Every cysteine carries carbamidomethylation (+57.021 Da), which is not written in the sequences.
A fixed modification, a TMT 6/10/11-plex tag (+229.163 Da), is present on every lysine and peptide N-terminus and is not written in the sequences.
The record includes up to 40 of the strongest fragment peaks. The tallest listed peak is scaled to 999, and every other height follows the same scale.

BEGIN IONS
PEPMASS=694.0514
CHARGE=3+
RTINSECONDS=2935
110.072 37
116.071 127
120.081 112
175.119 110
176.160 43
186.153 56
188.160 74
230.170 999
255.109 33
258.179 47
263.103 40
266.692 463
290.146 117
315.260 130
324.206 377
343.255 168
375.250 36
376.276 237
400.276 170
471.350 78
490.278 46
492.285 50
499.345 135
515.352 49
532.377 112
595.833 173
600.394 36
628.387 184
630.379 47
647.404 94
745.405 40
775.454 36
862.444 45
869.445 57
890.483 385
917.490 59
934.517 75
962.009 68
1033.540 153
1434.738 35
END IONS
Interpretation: LGVEFDE[+14.0157]ITADDRK (prob. 0.90)
Chemical formula: C86[13C]8H152N20[15N]2O30
Error: +3.4 ppm
Explained intensity: 84%
Cleavages seen: 11 of 13
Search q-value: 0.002
Species: Mus musculus
Order not fixed by the main ion series: T9-D11
Peak assignments: 120.081 is F immonium; 230.170 is whole tag; 258.179 is y2-NH3++; 263.103 is int. FD; 266.692 is y2++; 315.260 is a1; 324.206 is y3++; 343.255 is b1; 376.276 is y1; 400.276 is b2; 471.350 is a3; 499.345 is b3; 515.352 is y2-NH3; 532.377 is y2; 595.833 is y8++; 600.394 is a4; 628.387 is b4; 630.379 is y3-NH3; 647.404 is y3; 745.405 is y4-NH3; 775.454 is b5; 869.445 is y13++; 890.483 is b6; 917.490 is y6-NH3; 934.517 is y6; 1033.540 is b7; 1434.738 is y10-H2O

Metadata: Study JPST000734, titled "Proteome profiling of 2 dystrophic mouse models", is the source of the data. organism=Mus musculus. Sample conditions: strain: C57BL/6 background; material: tibialis anterior muscle; health: mixed: healthy and Duchenne muscular dystrophy models; time: 80 weeks of age; multiplexed genotypes: wild type, mdx, mdx52 (3 mice each); fraction: IEF fraction 31. enzyme=trypsin. Precursors were fragmented using HCD; instrument: Q Exactive.